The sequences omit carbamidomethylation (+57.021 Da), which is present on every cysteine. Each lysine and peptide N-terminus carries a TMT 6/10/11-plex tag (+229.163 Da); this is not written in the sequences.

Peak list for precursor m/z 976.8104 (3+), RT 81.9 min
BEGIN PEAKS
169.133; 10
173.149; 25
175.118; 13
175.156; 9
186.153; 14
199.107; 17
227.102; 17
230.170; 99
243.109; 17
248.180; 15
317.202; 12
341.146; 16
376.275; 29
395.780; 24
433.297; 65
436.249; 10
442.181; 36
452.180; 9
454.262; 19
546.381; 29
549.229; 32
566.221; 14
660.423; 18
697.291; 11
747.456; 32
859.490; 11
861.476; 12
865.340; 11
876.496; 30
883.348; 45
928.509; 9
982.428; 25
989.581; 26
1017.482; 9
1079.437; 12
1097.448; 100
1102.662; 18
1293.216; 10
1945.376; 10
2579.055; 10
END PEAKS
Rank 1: SHY[+79.9663]ADVDPENQNFLLESNLGK [99%]
Elemental formula: C120[13C]8H197N30[15N]2O44P | Calculated monoisotopic mass: 2927.4108 Da | Mass error: -0.5 ppm | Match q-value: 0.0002 | Source protein: Sodium-coupled neutral amino acid symporter 2 (SLC38A2, Q96QD8) | Location: 39-59 | Residues the ladder does not order: A4-D5, P8-F13
Explained peaks: {"1097.448": "b7", "230.170": "cleaved tag", "433.297": "y2", "883.348": "b5", "442.181": "b5++", "747.456": "y5", "549.229": "b7++", "876.496": "y6", "376.275": "y1", "546.381": "y3", "989.581": "y7", "982.428": "b6", "454.262": "b2", "660.423": "y4", "1102.662": "y8", "227.102": "internal PE", "243.109": "internal NQ", "199.107": "internal PE-CO", "341.146": "internal PEN", "317.202": "b1", "1079.437": "b7-H2O", "697.291": "b3", "865.340": "b5-H2O", "436.249": "b2-H2O"}

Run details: The sample was obtained from Homo sapiens. Conditions of this sample: strain: HuCCT1; material: biliary tract cancer cells; extract: IMAC phosphopeptide enrichment. Proteolysis: trypsin. Data were collected on Q Exactive.